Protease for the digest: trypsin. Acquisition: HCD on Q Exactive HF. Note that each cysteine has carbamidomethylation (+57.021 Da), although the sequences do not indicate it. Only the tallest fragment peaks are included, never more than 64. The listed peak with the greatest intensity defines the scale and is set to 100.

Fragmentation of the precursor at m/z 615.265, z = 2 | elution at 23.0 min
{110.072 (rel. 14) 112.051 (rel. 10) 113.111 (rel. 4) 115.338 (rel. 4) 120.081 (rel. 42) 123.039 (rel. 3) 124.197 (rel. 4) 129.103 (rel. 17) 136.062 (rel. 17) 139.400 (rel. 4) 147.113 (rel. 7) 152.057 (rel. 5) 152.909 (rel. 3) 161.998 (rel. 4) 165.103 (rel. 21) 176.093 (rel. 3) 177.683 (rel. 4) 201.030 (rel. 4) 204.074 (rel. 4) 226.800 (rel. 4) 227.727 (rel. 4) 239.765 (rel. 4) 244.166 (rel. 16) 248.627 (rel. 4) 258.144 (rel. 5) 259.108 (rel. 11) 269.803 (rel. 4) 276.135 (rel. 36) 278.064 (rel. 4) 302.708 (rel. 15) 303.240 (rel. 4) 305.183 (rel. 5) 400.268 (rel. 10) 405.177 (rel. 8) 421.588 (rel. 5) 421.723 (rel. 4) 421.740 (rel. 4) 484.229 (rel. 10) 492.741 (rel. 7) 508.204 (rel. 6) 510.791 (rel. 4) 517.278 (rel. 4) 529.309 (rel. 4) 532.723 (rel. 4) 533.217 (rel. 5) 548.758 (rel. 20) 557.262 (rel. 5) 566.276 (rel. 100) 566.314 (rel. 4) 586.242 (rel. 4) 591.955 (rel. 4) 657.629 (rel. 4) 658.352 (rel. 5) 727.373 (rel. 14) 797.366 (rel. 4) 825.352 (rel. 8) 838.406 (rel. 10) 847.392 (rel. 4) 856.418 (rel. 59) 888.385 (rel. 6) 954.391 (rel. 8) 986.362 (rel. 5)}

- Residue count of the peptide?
  9 residues long.

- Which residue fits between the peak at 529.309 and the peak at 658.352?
  The gap amounts to 129.043; the matching residue is glutamate (E) at residue mass 129.043.

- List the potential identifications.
  FQES[+79.9663]EERPK (confidence 99%)

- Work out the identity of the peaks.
  147.113 y1 | 244.166 y2 | 400.268 y3 | 529.309 y4 | 658.352 y5 | 825.352 y6 | 954.391 y7 | 276.135 b2 | 405.177 b3 | 986.362 b7 | 129.103 y1-H2O | 727.373 y6-H3PO4 | 856.418 y7-H3PO4 | 492.741 y8-H3PO4^2 | 532.723 y8-H2O^2 | 533.217 y8-NH3^2 | 259.108 b2-NH3 | 888.385 b7-H3PO4 | 566.276 precursor-H3PO4^2 | 120.081 immonium F

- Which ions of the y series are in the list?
  y1, y2, y3, y4, y5, y6 and y7.

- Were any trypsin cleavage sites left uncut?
  Count: 0.

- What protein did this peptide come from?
  Heat shock 70 kDa protein 4 (HSPA4, P34932), residues 689 to 697.

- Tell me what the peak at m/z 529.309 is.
  Peak m/z 529.309 -> y4: the last 4 residues (ERPK), charge 1+.